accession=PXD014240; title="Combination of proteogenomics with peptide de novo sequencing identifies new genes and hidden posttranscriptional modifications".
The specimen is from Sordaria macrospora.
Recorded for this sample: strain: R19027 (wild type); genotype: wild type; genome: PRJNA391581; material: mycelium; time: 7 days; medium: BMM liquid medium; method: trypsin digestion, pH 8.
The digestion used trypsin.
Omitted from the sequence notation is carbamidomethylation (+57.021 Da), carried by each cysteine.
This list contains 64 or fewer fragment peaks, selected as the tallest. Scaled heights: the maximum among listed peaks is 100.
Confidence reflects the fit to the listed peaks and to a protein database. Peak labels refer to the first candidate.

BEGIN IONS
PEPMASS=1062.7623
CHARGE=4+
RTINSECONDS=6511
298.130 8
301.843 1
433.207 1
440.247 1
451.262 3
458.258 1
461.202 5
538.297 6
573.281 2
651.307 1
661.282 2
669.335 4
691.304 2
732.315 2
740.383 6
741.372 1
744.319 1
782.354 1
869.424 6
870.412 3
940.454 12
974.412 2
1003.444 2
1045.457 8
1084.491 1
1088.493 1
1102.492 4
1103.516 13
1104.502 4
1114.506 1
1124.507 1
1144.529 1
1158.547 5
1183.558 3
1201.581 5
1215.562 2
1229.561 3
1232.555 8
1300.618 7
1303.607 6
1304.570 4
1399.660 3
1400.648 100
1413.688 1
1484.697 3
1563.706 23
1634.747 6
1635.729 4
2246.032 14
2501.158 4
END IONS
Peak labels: 440.247 (b5-H2O) | 451.262 (y3) | 458.258 (b5) | 461.202 (internal-YPAE) | 538.297 (y4) | 573.281 (b6) | 661.282 (internal-PAEYAE) | 669.335 (y5) | 691.304 (internal-PTPHEE) | 740.383 (y6) | 782.354 (y13^2+) | 869.424 (y7) | 870.412 (b8-H2O) | 940.454 (y8) | 1003.444 (b9) | 1084.491 (b10-H2O) | 1102.492 (b10) | 1103.516 (y9) | 1114.506 (b21-H2O^2+) | 1183.558 (b11-H2O) | 1201.581 (b11) | 1215.562 (b23^2+) | 1232.555 (y10) | 1303.607 (y11) | 1399.660 (b13) | 1400.648 (y12) | 1563.706 (y13) | 1634.747 (y14) | 2246.032 (b21) | 2501.158 (b24)
Peptide: LASSVDWEDVVPTPHEEPEGALAAIAYPAEYAEAMSYLR
Reliability: 99%
Calculated monoisotopic mass: 4247.0045 Da; Precursor error: +3.7 ppm; Matched intensity: 80%; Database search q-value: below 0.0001; Protein: Protein farnesyltransferase/geranylgeranyltransferase type-1 subunit alpha (SMACR_03092, A0A8S8ZDD7); Observed mass: 4247.020 Da; Stretches of unproven order: L1-V5, W7-D9, P12-T13, P14-A21, L22-A23, Y37-R39